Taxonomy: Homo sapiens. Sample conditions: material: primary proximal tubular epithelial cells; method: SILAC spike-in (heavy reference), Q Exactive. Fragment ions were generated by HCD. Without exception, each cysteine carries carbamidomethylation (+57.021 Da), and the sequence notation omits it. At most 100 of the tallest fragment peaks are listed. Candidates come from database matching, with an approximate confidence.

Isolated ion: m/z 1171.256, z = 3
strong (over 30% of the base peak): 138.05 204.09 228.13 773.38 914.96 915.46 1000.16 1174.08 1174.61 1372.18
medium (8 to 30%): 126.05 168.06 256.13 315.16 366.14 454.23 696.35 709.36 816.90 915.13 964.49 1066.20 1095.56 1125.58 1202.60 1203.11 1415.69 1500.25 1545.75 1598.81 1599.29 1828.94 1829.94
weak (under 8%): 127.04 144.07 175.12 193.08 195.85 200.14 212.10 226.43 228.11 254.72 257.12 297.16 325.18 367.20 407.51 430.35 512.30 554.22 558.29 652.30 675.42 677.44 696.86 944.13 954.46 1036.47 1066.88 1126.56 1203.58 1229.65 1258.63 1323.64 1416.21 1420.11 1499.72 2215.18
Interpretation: NLSPTPASPNQGPPPQVPVSPGPPKDSSAPGGPPER with an M+1 precursor - uncertain; alternatively NLSPTPASPN[Deamidated]QGPPPQVPVSPGPPKDSSAPGGPPER - outside chance; alternatively NLSPTPASPNQ[Deamidated]GPPPQVPVSPGPPKDSSAPGGPPER - outside chance; alternatively NLSPTPASPNQGPPPQ[Deamidated]VPVSPGPPKDSSAPGGPPER - outside chance
From protein: Endoplasmic reticulum junction formation protein lunapark (LNPK, Q9C0E8)
Taxon: Homo sapiens
Observed mass: 3510.746 Da (M+1 peak)
Fragment matches (first sequence): y1 175.12, a2 200.14, internal PGG 212.10, b2 228.13, internal PAS 256.13, b3-H2O 297.16, b3 315.16, internal PQV 325.18, internal PTPA 367.20, internal PTPAS 454.23, y14 2+ 696.35, y7 709.36, y16 2+ 773.38, y17 2+ 816.90, y19 2+ 914.96, y19 2+ isotope 915.46, y10 954.46, y20 2+ 964.49, y33 3+ 1066.20, y23 2+ 1125.58, y24 2+ 1174.08, y25 2+ 1202.60, y25 2+ isotope 1203.11, y27 2+ 1323.64, y28 2+ 1372.18, y29 2+ 1415.69, y16 1545.75, y33 2+ 1598.81